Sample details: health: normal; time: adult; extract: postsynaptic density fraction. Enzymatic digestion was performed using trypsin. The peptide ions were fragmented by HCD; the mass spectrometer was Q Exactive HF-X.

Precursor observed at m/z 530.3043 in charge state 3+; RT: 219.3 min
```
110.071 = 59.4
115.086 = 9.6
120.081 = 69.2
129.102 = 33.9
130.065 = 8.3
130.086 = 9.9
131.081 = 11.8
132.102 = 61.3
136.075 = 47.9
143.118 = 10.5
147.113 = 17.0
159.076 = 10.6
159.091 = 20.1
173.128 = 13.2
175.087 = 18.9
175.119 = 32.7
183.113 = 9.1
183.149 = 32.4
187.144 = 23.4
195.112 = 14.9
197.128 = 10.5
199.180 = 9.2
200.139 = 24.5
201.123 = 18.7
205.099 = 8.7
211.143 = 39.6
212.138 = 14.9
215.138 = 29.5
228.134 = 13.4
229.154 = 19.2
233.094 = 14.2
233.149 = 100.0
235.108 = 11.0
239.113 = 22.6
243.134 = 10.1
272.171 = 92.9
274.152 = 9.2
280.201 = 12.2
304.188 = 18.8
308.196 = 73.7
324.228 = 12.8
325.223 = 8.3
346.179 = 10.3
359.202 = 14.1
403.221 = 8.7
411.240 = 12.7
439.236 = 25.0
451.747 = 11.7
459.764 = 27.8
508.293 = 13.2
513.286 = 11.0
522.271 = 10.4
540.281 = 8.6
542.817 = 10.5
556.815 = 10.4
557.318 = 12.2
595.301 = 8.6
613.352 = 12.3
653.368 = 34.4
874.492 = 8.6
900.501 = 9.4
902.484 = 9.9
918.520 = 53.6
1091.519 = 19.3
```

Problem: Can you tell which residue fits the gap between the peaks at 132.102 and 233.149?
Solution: The step is 101.047; threonine (T) has residue mass 101.048 and matches it.

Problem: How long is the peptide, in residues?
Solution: Length: 14 residues.

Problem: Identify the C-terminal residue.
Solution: L/I, that is, leucine or isoleucine.

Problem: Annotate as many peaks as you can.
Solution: 110.071 is imm H; 132.102 is y_1; 215.138 is y_2-H2O; 233.149 is y_2; 239.113 is b_2; 308.196 is LPP internal; 324.228 is PLL internal; 346.179 is y_3-H2O; 403.221 is b_7²⁺; 439.236 is PMPL internal; 459.764 is b_8²⁺; 508.293 is b_9²⁺; 540.281 is PPLMT internal; 556.815 is b_10²⁺; 557.318 is b_10²⁺ M+1; 595.301 is b_5; 613.352 is b_11²⁺; 653.368 is y_6-H2O; 900.501 is b_8-H2O; 918.520 is b_8

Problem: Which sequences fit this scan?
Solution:
* HTKPMPLLPPLMTL - 99%